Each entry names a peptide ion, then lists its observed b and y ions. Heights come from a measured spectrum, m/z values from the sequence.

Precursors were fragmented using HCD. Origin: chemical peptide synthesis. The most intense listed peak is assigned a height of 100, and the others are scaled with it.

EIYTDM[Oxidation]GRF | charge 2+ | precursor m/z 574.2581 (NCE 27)
166.0863 <4.3> (y1)
243.1339 <28.8> (b2)
321.1392 <1.3> (y5(2+))
322.1874 <1.5> (y2)
371.6631 <11.7> (y6(2+))
379.2088 <14.0> (y3)
406.1973 <3.6> (b3)
453.1947 <54.5> (y7(2+))
507.2449 <0.9> (b4)
509.7368 <1.3> (y8(2+))
526.2442 <19.7> (y4)
641.2712 <55.8> (y5)
742.3188 <77.9> (y6)
905.3822 <100.0> (y7)
1018.4662 <1.3> (y8)

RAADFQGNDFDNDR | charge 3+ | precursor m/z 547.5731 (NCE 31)
175.1190 <17.9> (y1)
228.1455 <1.9> (b2)
260.1115 <1.2> (y4(2+))
281.1426 <6.3> (b5(2+))
290.1459 <5.8> (y2)
299.1826 <8.7> (b3)
333.6457 <3.2> (y5(2+))
345.1719 <5.1> (b6(2+))
373.6826 <3.1> (b7(2+))
404.1888 <33.4> (y3)
414.2096 <100.0> (b4)
488.2176 <3.8> (b9(2+))
519.2158 <67.4> (y4)
561.2780 <60.0> (b5)
666.2842 <45.1> (y5)
689.3365 <29.1> (b6)
746.3580 <16.3> (b7)
781.3111 <27.3> (y6)
860.4009 <3.7> (b8)
895.3541 <9.2> (y7)
952.3755 <28.6> (y8)
975.4279 <8.8> (b9)

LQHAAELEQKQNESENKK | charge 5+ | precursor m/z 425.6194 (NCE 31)
147.1128 <70.0> (y1)
195.1290 <11.1> (y3(2+))
242.1499 <11.7> (b2)
275.2078 <40.6> (y2)
303.1663 <36.0> (y5(2+))
325.6665 <17.8> (b6(2+))
367.6876 <16.3> (y6(2+))
379.2088 <59.1> (b3)
382.2085 <12.1> (b7(2+))
389.2507 <46.7> (y3)
450.2459 <35.2> (b4)
518.2933 <42.1> (y4)
521.2831 <34.3> (b5)
552.7858 <35.9> (y9(2+))
605.3253 <99.2> (y5)
616.8151 <22.3> (y10(2+))
638.8359 <12.5> (b11(2+))
650.3256 <100.0> (b6)
681.3364 <32.2> (y11(2+))
734.3679 <23.5> (y6)
763.4097 <20.0> (b7)
848.4108 <27.9> (y7)
976.4694 <20.6> (y8)

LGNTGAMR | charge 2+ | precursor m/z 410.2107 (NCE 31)
171.1128 <20.8> (b2)
175.1190 <19.8> (y1)
268.1365 <2.2> (y5(2+))
285.1557 <7.6> (b3)
306.1594 <6.7> (y2)
377.1966 <8.7> (y3)
434.2180 <46.2> (y4)
535.2657 <32.1> (y5)
649.3086 <37.5> (y6)
706.3301 <100.0> (y7)

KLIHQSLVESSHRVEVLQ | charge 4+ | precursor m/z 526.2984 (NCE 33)
147.0764 <84.1> (y1)
242.1863 <3.8> (b2)
246.6683 <3.0> (b4(2+))
260.1605 <8.3> (y2)
310.6976 <4.1> (b5(2+))
354.2136 <6.1> (b6(2+))
355.2704 <5.1> (b3)
410.7556 <10.0> (b7(2+))
428.2299 <1.6> (y11(3+))
460.2898 <9.3> (b8(2+))
488.2715 <1.5> (y4)
492.3293 <7.4> (b4)
505.9512 <4.9> (b13(3+))
524.8111 <8.1> (b9(2+))
538.9740 <4.5> (b14(3+))
568.3271 <4.8> (b10(2+))
581.9882 <100.0> (b15(3+))
592.3069 <3.0> (y10(2+))
615.0110 <50.8> (b16(3+))
652.7057 <7.0> (b17(3+))
707.4199 <2.2> (b6)
758.4232 <3.2> (b13(2+))
820.5040 <3.5> (b7)
872.4786 <41.5> (b15(2+))
922.0129 <29.6> (b16(2+))

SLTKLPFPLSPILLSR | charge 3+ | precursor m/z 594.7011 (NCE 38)
175.1190 <41.0> (y1)
201.1234 <38.0> (b2)
262.1510 <11.3> (y2)
349.7316 <22.0> (y6(2+))
375.2350 <16.8> (y3)
488.3191 <51.0> (y4)
543.3501 <20.9> (b5)
601.4032 <35.7> (y5)
698.4559 <100.0> (y6)
785.4880 <79.8> (y7)
787.4713 <58.7> (b7)
898.5720 <27.7> (y8)
995.6248 <12.2> (y9)

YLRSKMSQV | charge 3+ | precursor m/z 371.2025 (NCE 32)
118.0863 <100.0> (y1)
277.1547 <15.4> (b2)
324.6950 <9.3> (b5(2+))
390.2153 <31.6> (b6(2+))
433.2558 <35.3> (b3)
433.7313 <33.5> (b7(2+))
520.2878 <40.1> (b4)
648.3828 <60.7> (b5)
779.4233 <14.6> (b6)

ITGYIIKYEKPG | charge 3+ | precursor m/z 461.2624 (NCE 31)
173.0921 <100.0> (y2)
215.1390 <10.2> (b2)
301.1870 <13.1> (y3)
361.1976 <6.0> (y6(2+))
417.7396 <3.8> (y7(2+))
430.2296 <4.4> (y4)
435.2238 <20.3> (b4)
474.2816 <6.1> (y8(2+))
548.3079 <7.2> (b5)
555.8134 <6.1> (y9(2+))
584.3240 <13.0> (y10(2+))
593.2930 <14.5> (y5)
634.8479 <22.5> (y11(2+))
721.3879 <26.9> (y6)
834.4720 <17.8> (y7)
947.5560 <5.8> (y8)

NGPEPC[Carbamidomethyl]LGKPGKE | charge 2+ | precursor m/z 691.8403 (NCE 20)
172.0717 <2.4> (b2)
269.1244 <4.7> (b3)
398.1670 <64.5> (b4)
430.2296 <90.4> (y4)
493.2604 <16.0> (y9(2+))
558.3246 <5.5> (y5)
606.3081 <89.6> (y11(2+))
615.3461 <23.2> (y6)
618.3137 <55.1> (b12(2+))
634.8188 <61.0> (y12(2+))
728.4301 <6.8> (y7)
768.3345 <4.9> (b7)
953.4509 <56.7> (b9)
985.5135 <100.0> (y9)
1211.6089 <7.2> (y11)

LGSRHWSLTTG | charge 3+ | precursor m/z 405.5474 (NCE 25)
171.1128 <2.9> (b2)
177.0870 <41.6> (y2)
276.1561 <3.6> (b5(2+))
278.1347 <0.8> (y3)
369.1957 <21.5> (b6(2+))
412.7117 <100.0> (b7(2+))
414.2459 <4.1> (b4)
469.2538 <56.0> (b8(2+))
478.2508 <0.8> (y5)
519.7776 <36.9> (b9(2+))
551.3049 <18.7> (b5)
570.3015 <7.1> (b10(2+))
737.3842 <11.0> (b6)
824.4162 <20.4> (b7)
937.5002 <9.2> (b8)

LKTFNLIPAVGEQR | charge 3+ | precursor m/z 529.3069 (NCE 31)
175.1190 <1.7> (y1)
242.1863 <1.6> (b2)
294.6586 <0.7> (y5(2+))
302.6763 <1.1> (b5(2+))
303.1775 <6.9> (y2)
359.2183 <3.9> (b6(2+))
378.7036 <39.9> (y7(2+))
415.7604 <0.3> (b7(2+))
432.2201 <1.6> (y3)
435.2456 <0.4> (y8(2+))
489.2416 <15.3> (y4)
588.3100 <18.4> (y5)
604.3453 <5.9> (b5)
659.3471 <13.0> (y6)
717.4294 <34.1> (b6)
756.3999 <100.0> (y7)
830.5134 <9.0> (b7)
998.6033 <2.3> (b9)